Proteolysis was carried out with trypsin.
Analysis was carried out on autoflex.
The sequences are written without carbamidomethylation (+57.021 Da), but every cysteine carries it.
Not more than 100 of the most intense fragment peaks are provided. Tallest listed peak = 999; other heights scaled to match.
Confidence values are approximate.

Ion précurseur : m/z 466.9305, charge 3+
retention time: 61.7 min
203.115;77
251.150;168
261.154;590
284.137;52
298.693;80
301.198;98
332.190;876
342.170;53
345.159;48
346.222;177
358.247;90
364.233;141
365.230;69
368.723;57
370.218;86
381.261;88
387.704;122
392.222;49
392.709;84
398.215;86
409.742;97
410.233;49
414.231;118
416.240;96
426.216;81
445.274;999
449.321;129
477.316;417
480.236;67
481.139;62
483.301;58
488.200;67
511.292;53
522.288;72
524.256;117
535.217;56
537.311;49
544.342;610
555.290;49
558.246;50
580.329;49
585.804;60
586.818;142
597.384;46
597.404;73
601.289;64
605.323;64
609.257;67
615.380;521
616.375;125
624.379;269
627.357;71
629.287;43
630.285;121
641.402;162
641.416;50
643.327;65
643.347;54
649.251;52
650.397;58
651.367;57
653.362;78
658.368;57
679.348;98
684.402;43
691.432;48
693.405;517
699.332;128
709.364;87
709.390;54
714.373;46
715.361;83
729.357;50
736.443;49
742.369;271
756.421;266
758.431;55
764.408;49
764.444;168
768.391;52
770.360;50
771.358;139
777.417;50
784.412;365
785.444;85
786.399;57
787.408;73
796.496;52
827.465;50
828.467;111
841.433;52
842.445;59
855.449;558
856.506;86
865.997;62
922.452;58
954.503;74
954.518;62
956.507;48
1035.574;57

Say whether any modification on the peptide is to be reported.
The answer is no.

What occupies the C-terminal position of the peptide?
K = lysine.

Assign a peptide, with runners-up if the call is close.
#1 LIHLFCAVLAGGK	confident, 99%

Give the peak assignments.
int. IH = 251.150, y_3 = 261.154, y_4 = 332.190, b_3-H2O = 346.222, b_3 = 364.233, b_6++ = 392.709, int. HLF = 398.215, y_5 = 445.274, a_4 = 449.321, b_4 = 477.316, y_6 = 544.342, int. HLFC = 558.246, y_11++ = 586.818, y_7 = 615.380, b_5 = 624.379, y_12++ = 643.347, a_6 = 756.421, b_6 = 784.412, b_7 = 855.449, b_8 = 954.518

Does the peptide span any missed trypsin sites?
Zero.